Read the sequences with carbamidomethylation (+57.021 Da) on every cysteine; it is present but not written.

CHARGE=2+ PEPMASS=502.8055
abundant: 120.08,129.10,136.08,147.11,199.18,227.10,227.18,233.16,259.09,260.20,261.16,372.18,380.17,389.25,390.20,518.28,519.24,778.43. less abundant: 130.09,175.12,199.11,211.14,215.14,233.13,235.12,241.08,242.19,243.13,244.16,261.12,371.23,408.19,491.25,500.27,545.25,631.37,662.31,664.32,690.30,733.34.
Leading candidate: LLFIEEIK
Confidence: almost certain, 99%
Alternative assignments: -
Elemental formula: C49H81N9O13 | Intensity explained: 75% | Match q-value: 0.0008 | Source protein: cysteine desulfurase (TDE_0679, Q73PW6) | Species: Treponema denticola | Stretches of unproven order: none
What each peak is:
| m/z | ion |
|---|---|
| 147.11 | y1 |
| 260.20 | y2 |
| 518.28 | y4 |
| 631.37 | y5 |
| 778.43 | y6 |
| 227.18 | b2 |
| 129.10 | y1-H2O |
| 130.09 | y1-NH3 |
| 242.19 | y2-H2O |
| 371.23 | y3-H2O |
| 500.27 | y4-H2O |
| 199.18 | a2 |
| 215.14 | internal IE-CO |
| 233.16 | internal LF-CO |
| 241.08 | internal EE-H2O |
| 243.13 | internal IE |
| 259.09 | internal EE |
| 261.16 | internal LF |
| 372.18 | internal IEE |
| 390.20 | internal FIE |
| 519.24 | internal FIEE |
| 120.08 | immonium F |

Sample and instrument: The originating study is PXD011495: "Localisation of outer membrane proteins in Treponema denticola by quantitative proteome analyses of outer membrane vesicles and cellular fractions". The sample was prepared from Treponema denticola ATCC 35405. Experimental condition: strain: ATCC 35405. The proteins were cleaved with trypsin. MS instrument: Q Exactive.